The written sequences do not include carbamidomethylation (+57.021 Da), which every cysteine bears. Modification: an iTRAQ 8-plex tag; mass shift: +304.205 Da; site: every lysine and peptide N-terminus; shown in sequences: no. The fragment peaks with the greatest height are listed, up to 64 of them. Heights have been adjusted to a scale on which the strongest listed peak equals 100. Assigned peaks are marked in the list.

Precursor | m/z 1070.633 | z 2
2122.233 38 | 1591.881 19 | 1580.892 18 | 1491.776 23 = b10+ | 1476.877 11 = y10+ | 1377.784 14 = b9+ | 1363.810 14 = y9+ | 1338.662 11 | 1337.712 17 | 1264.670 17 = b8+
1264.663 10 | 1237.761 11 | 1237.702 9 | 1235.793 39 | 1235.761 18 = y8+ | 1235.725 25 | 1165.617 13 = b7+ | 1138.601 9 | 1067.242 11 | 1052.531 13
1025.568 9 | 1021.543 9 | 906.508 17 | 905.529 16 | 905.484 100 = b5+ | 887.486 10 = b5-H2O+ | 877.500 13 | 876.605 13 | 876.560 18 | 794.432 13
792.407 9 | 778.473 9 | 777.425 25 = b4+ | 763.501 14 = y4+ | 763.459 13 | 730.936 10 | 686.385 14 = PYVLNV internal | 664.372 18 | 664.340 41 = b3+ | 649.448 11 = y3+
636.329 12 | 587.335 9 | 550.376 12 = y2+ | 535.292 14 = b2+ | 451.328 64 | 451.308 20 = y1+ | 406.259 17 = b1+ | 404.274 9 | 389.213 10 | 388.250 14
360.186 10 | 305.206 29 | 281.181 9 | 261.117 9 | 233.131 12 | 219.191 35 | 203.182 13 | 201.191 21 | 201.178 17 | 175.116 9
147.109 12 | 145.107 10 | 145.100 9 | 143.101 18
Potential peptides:
1) TEELQPYVLNVVK [near certain, 99%]
Mods: only the fixed ones | Calculated mass: 2139.2401 Da | Share of listed intensity explained: 35% | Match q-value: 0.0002 | Observed mass: 2139.251 Da | Order not fixed by the main ion series: P6-Y7

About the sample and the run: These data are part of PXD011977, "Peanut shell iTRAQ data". Species sampled: Arachis hypogaea. Sample details: run type: fraction series; material: shell; extract: high-pH reversed-phase peptide fraction; itraq channels: mixed treatment conditions. Digestion of the proteins employed trypsin. The instrument was TripleTOF 5600.